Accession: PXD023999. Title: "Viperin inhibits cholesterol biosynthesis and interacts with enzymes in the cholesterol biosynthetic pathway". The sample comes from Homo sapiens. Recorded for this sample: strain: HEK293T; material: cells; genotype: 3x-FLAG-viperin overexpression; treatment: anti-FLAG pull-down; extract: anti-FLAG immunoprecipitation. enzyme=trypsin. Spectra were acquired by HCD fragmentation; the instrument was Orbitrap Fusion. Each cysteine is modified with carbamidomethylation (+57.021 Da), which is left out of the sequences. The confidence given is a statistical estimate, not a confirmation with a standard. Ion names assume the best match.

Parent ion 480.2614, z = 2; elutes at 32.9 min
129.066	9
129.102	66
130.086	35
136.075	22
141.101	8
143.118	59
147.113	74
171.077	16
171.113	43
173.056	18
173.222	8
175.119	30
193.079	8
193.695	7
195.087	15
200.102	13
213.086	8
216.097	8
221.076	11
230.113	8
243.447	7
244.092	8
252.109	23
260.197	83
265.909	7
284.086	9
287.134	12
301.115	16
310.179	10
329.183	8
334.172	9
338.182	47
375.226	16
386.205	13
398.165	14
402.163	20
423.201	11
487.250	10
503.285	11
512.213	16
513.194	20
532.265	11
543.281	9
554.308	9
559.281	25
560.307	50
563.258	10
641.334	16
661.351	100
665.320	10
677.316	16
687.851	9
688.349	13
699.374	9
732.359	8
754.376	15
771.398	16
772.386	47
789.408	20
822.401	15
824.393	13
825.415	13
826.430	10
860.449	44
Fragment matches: {"y1": 147.11, "y2": 260.20, "y3": 375.23, "y4": 503.29, "y5": 560.31, "y6": 661.35, "y7": 789.41, "y8": 860.45, "b2": 171.11, "y1-H2O": 129.10, "y1-NH3": 130.09, "y5-NH3": 543.28, "y7-H2O": 771.40, "y7-NH3": 772.39, "y7-H2O(2+)": 386.21, "a2": 143.12, "int AQ": 200.10, "int QD-CO": 216.10, "int QT": 230.11, "int QD": 244.09, "int QTG": 287.13, "int GQD": 301.12, "int TGQD": 402.16}
Putative peptide: VAQTGQDLK (very high, 99%)
Mods: none
Calculated monoisotopic mass: 958.5084 Da
Error: -0.1 ppm
Share of listed intensity explained: 58%
Backbone bonds with an ion: 8 of 8
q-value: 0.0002
Species: Homo sapiens
Measured neutral mass: 958.508 Da